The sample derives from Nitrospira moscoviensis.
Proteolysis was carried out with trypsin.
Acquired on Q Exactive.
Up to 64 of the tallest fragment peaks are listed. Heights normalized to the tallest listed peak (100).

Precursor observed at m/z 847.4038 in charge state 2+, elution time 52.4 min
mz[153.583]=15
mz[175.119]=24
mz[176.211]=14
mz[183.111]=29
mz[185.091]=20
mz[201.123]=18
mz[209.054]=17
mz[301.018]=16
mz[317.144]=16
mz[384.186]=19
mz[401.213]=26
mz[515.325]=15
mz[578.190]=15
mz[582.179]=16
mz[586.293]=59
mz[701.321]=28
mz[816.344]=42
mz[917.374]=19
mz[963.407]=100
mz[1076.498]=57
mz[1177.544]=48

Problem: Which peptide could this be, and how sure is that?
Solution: VTTNTTLFDDANPER
Confidence in the match: almost certain, 99%

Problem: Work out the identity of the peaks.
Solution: 175.119: y1, 183.111: b2-H2O, 201.123: b2, 317.144: TTN internal, 384.186: y3-NH3, 401.213: y3, 586.293: y5, 701.321: y6, 816.344: y7, 963.407: y8, 1076.498: y9, 1177.544: y10

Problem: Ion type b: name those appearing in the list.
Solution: b2.

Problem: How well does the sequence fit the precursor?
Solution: The calculated m/z equals 847.4050; accordingly, the error equals -1.4 ppm.